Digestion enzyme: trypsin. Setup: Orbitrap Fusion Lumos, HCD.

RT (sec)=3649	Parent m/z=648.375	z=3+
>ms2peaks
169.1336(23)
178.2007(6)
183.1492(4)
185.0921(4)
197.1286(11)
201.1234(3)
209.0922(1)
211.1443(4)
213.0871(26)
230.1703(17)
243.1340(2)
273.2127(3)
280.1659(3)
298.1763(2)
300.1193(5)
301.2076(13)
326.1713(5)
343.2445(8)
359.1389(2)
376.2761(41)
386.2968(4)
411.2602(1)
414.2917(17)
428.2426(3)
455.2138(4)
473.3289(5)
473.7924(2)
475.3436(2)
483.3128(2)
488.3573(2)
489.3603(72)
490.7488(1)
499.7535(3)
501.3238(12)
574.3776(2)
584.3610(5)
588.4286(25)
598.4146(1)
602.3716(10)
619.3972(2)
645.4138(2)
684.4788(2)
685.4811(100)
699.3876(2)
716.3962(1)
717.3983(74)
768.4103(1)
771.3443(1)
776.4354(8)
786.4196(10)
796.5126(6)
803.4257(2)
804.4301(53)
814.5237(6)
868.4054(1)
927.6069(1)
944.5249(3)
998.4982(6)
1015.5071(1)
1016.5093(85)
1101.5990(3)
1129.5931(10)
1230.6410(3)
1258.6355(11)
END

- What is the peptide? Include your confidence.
  (+229.16)-AISTDSPDLEPVLK(+229.16) - 99%

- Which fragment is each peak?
  169.1336 [PV-CO internal], 185.0921 [SP internal], 197.1286 [PV internal], 201.1234 [IS internal], 213.0871 [PD internal], 230.1703 [whole tag], 243.1340 [LE internal], 273.2127 [a1], 300.1193 [DSP internal], 301.2076 [b1], 326.1713 [PDL internal], 343.2445 [y4^2], 376.2761 [y1], 386.2968 [a2], 414.2917 [b2], 455.2138 [PDLE internal], 473.3289 [a3], 483.3128 [b3-H2O], 489.3603 [y2], 501.3238 [b3], 574.3776 [a4], 584.3610 [b4-H2O], 588.4286 [y3], 602.3716 [b4], 685.4811 [y4], 699.3876 [b5-H2O], 717.3983 [b5], 776.4354 [a6], 786.4196 [b6-H2O], 796.5126 [y5-H2O], 804.4301 [b6], 814.5237 [y5], 927.6069 [y6], 998.4982 [b8-H2O], 1016.5093 [b8], 1101.5990 [a9], 1129.5931 [b9], 1230.6410 [a10], 1258.6355 [b10]

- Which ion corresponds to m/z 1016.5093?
  The signal at m/z 1016.5093 is annotated b8: the first 8 residues (AISTDSPD), charge 1+.

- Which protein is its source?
  Kininogen-1 (Kng1, O08677), residues 147 to 160.